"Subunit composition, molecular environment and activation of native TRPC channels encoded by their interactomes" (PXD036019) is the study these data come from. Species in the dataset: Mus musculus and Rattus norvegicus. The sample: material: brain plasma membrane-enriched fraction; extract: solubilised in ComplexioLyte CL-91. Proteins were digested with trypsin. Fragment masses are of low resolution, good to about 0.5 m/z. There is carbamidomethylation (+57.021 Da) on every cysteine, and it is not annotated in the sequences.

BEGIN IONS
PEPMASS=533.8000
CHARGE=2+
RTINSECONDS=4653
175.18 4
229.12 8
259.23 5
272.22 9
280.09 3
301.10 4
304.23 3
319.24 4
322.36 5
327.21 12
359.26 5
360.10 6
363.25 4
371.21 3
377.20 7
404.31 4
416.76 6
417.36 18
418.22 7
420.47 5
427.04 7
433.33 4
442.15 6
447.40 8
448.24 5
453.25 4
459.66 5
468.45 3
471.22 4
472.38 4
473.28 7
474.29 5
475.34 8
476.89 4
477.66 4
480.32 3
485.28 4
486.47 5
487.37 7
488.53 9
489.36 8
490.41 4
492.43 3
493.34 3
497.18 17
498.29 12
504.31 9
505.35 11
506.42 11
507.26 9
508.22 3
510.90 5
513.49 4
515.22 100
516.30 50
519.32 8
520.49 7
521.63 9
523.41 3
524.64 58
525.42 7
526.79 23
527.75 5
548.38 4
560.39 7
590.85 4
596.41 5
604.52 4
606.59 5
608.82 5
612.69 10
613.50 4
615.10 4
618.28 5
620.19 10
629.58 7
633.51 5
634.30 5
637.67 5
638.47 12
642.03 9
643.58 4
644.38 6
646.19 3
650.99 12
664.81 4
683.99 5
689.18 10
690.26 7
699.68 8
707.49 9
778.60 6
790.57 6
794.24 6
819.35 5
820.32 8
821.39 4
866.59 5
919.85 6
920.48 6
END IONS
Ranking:
* [Formyl]-FLAFLQATK (fairly confident, 85%)
Modifications: formylation on the N-terminus
Chemical formula: C52H79N11O13
Calculated mass: 1065.5859 Da
Precursor error: -0.4 ppm
Explained intensity: 13%
Bonds covered: 6 of 8
Precursor neutral mass: 1065.585 Da
Order not fixed by the main ion series: F1-A3
Interpreted peaks: 319.24: y3 | 360.10: b3 | 524.64: precursor-H2O++ | 560.39: y5 | 620.19: b5 | 707.49: y6 | 819.35: b7 | 920.48: b8